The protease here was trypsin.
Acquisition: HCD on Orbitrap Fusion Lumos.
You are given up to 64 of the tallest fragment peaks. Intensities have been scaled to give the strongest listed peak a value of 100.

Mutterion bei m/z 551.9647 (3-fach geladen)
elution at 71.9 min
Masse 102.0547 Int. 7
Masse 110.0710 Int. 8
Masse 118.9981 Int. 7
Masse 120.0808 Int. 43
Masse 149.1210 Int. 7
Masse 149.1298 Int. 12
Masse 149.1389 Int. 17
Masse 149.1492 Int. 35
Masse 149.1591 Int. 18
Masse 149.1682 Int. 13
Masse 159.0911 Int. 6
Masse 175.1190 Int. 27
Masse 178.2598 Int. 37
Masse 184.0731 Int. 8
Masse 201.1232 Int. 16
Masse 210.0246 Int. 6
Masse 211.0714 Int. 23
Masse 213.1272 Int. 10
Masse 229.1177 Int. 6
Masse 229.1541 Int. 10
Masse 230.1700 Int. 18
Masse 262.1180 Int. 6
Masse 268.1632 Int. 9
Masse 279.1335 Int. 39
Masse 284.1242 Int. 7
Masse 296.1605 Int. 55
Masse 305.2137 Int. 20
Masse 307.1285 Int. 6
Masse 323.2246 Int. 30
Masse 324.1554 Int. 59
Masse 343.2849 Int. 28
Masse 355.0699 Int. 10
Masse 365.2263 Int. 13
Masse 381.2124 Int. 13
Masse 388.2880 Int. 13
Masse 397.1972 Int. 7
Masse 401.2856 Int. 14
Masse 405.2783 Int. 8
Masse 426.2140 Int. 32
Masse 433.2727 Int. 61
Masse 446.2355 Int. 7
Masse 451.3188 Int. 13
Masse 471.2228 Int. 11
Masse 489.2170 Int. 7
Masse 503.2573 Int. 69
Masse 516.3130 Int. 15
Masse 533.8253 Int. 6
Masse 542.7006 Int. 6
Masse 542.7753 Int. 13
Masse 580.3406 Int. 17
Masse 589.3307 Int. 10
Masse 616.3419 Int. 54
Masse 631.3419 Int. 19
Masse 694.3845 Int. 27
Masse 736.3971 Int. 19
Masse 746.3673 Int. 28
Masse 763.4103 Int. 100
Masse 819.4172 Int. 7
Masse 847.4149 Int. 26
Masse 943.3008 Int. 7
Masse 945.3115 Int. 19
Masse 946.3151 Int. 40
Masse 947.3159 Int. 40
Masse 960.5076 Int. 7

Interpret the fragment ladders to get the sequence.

Precursor m/z = 551.9647, charge = 3+, neutral mass = 1652.872 Da.

Here is the y series, read from the C-terminus and starting from water plus a proton (19.018):
y1 175.1190: +156.1012 = R
y3 401.2856: +226.1666 = a mass that would fit L/I + L/I
y4 516.3130: +115.0274 = D
y5 631.3419: +115.0289 = D
y6 746.3673: +115.0254 = D
y7 847.4149: +101.0476 = T
y8 960.5076: +113.0927 = L/I
What is left from the last y ion to MH+: 693.37 = residues not identified by this step

b-ion ladder, read starting at the N-terminus, from a single proton (1.007):
b1 433.2727: +432.2654 = Q with the terminal +304.21
b2 580.3406: +147.0679 = F
b3 694.3845: +114.0439 = N

That gives (tmtpro)-QFNLTDDD{226.1666}R; these steps do not settle the rest. Any L could be I.

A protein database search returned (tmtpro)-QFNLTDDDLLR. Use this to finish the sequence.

- LL: calculated 226.168, observed 226.1666
Whole peptide: calculated 1652.869 Da, measured 1652.872.

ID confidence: confident, 99%
Peak labels:
  175.1190 y1 +R
  401.2856 y3 +LL
  516.3130 y4 +D
  631.3419 y5 +D
  746.3673 y6 +D
  847.4149 y7 +T
  960.5076 y8 +L
  433.2727 b1 +(tmtpro)-Q
  580.3406 b2 +F
  694.3845 b3 +N
  405.2783 a1
  120.0808 imm. F
  305.2137 whole tag